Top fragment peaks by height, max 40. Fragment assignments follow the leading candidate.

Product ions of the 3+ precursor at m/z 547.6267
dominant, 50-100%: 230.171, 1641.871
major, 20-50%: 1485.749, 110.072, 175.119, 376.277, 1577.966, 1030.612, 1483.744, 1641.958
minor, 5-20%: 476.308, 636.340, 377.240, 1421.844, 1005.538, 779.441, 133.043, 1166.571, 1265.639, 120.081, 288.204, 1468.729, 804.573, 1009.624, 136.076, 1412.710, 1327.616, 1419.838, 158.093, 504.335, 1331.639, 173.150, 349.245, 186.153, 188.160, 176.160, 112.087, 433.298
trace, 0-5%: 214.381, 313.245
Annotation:
m/z 175.119: y1
m/z 779.441: y4
m/z 1005.538: y6
m/z 377.240: b1
m/z 476.308: b2
m/z 636.340: b3
m/z 158.093: y1-17
m/z 349.245: a1
m/z 112.087: imm(R-17)
m/z 120.081: imm(F)
m/z 133.043: imm(C(cam))
m/z 230.171: tag ion
Call: [TMT6plex]-FVC[Carbamidomethyl]PEC[Carbamidomethyl]SK[TMT6plex]R
Estimated confidence: 0.99
Chemical formula: C65[13C]8H119N17[15N]2O19S2; Precursor error: +0.2 ppm; Matched intensity: 38%; Bond coverage: 5 of 8; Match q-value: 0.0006; Measured neutral mass: 1639.858 Da; Residues the ladder does not order: P4-E5, C6-K8

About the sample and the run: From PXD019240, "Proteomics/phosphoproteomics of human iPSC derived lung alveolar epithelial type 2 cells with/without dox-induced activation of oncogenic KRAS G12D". The material is from Homo sapiens. The sample: strain: iPSC line with NKX2-1 GFP and SFTPC tdTomato reporters; material: iPSC-derived alveolar epithelial type 2 cells; genotype: doxycycline-inducible KRAS G12D in AAVS1; extract: whole proteome; tmt mix: doxycycline vs vehicle. Protease: trypsin. Spectra were acquired on Q Exactive HF-X. These are deconvoluted peaks, so an ion of higher charge, the precursor included, can appear at its 1+ m/z.